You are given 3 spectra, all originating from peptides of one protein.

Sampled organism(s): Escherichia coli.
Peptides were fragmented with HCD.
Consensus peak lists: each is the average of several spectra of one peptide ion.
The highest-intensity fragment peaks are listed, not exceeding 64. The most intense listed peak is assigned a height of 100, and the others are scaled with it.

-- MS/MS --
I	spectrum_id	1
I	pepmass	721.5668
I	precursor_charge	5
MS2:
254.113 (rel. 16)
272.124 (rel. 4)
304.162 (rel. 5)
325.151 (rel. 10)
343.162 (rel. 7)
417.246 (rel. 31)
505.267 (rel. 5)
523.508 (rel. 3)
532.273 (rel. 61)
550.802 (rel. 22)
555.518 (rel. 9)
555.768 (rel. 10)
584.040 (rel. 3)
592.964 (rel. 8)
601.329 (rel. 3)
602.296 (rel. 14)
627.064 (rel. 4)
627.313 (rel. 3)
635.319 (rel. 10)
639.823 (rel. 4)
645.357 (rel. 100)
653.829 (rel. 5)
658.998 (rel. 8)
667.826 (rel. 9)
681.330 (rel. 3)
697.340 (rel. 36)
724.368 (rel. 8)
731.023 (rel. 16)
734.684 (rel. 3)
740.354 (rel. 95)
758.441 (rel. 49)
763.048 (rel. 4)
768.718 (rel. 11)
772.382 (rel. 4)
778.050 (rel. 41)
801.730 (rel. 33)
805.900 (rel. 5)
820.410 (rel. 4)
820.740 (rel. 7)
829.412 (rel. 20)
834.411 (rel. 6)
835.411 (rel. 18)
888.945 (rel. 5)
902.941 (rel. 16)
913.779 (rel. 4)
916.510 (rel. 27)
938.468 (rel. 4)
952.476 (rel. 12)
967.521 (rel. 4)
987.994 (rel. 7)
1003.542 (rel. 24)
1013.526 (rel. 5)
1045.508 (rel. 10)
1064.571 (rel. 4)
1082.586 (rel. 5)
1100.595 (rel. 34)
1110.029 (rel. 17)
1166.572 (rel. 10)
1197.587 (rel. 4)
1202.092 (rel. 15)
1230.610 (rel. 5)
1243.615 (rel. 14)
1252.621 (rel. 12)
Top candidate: HMRELLTQMGHLYGHVADELATPSSAILDIER, 99%
Peak assignments: internal PSS-H2O at 254.113, internal PSS at 272.124, y2 at 304.162, internal PSSA at 343.162, y3 at 417.246, b8++ at 505.267, y4 at 532.273, y10++ at 550.802, y11++ at 601.329, b15+++ at 602.296, b16+++ at 635.319, y5 at 645.357, b17+++ at 658.998, b11++ at 667.826, b18+++ at 697.340, b12++ at 724.368, b19+++ at 740.354, y6 at 758.441, b20+++ at 778.050, b21+++ at 801.730, b13++ at 805.900, b14++ at 834.411, b22+++ at 835.411, b15++ at 902.941, y8 at 916.510, b16++ at 952.476, b17++ at 987.994, y9 at 1003.542, b18++ at 1045.508, y10-H2O at 1082.586, y10 at 1100.595, b19++ at 1110.029, b20++ at 1166.572, b10 at 1197.587, b21++ at 1202.092, b22-H2O++ at 1243.615, b22++ at 1252.621

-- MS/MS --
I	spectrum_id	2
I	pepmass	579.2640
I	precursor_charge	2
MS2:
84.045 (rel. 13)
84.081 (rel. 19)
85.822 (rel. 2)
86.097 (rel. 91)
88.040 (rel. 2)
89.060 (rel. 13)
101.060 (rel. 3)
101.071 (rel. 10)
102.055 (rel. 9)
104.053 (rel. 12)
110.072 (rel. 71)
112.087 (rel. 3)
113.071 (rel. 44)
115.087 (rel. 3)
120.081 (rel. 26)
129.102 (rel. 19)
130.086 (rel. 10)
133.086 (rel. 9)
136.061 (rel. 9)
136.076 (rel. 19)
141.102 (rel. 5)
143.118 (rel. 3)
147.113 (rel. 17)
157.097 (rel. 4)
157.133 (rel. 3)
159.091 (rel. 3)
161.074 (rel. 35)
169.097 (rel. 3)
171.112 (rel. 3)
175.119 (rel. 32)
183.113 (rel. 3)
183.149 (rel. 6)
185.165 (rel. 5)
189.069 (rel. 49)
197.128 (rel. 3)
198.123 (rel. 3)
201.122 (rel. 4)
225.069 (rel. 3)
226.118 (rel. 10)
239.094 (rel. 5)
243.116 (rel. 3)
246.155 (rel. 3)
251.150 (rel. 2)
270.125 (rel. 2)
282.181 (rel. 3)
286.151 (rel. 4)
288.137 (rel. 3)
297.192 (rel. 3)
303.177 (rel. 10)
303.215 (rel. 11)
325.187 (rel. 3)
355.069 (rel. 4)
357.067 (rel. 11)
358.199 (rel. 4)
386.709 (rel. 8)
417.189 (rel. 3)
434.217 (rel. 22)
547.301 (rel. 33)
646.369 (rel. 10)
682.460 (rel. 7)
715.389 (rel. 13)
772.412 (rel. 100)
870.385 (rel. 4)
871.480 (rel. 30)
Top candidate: GMVGS(ph)VLMQR, 99%
Peak assignments: imm(Q-NH3) at 84.045, imm(L/I) at 86.097, imm(Q) at 101.071, imm(M) at 104.053, imm(R-NH3) at 112.087, internal VG-CO at 129.102, internal VG at 157.097, a2 at 161.074, y1 at 175.119, b2 at 189.069, b3-H2O at 270.125, y2-NH3 at 286.151, b3 at 288.137, y2 at 303.177, y6-H3PO4++ at 358.199, y7-H3PO4++ at 386.709, y3-NH3 at 417.189, y3 at 434.217, y4 at 547.301, y5 at 646.369, y6-H3PO4 at 715.389, y7-H3PO4 at 772.412, y7 at 870.385, y8-H3PO4 at 871.480

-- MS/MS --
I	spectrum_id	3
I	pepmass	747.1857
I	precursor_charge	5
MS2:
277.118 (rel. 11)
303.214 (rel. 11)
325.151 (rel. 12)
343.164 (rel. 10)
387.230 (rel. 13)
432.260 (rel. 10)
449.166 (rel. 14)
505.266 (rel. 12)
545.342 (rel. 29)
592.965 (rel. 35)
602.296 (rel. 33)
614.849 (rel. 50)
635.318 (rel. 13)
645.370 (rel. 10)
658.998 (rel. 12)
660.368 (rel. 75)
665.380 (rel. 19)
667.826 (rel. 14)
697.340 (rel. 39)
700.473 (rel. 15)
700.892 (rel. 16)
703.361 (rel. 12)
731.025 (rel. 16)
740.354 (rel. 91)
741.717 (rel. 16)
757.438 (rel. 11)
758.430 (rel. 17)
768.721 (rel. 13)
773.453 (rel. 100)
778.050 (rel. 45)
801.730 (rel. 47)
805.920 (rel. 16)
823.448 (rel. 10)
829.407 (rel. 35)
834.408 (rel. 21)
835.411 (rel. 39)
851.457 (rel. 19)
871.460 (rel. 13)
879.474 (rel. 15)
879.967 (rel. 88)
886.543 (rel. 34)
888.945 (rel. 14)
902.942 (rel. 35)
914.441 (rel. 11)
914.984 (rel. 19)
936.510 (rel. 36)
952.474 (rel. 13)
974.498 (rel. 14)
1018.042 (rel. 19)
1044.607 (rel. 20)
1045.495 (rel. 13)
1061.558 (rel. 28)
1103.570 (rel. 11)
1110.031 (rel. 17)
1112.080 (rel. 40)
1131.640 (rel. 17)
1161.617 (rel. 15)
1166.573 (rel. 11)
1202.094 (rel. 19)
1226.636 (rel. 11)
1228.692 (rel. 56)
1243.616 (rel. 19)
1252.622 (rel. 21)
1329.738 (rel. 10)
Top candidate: HMRELLTQMGHLYGHVADELATPSSAILDIERK, 99%
Peak assignments: y2 at 303.214, internal PSSA at 343.164, y6++ at 387.230, y3 at 432.260, b8++ at 505.266, y4 at 545.342, b15+++ at 602.296, y11++ at 614.849, b16+++ at 635.318, b17+++ at 658.998, y5 at 660.368, y12++ at 665.380, b11++ at 667.826, b18+++ at 697.340, y13++ at 700.892, b19+++ at 740.354, y14++ at 757.438, y6 at 773.453, b20+++ at 778.050, b21+++ at 801.730, b14++ at 834.408, b22+++ at 835.411, y16++ at 879.474, y7 at 886.543, b15++ at 902.942, y17++ at 914.984, b16++ at 952.474, y9 at 1044.607, y20++ at 1061.558, b19++ at 1110.031, y10 at 1131.640, b20++ at 1166.573, b21++ at 1202.094, y11 at 1228.692, b22-H2O++ at 1243.616, b22++ at 1252.622, y12 at 1329.738

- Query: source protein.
  Aspartate-semialdehyde dehydrogenase (asd, P0A9Q9).

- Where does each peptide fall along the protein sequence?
  GMVGSVLMQR (11-20), HMRELLTQMGHLYGHVADELATPSSAILDIER (171-202), HMRELLTQMGHLYGHVADELATPSSAILDIERK (171-203).

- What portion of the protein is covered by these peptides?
  In residues: 43 of 367, or 12%.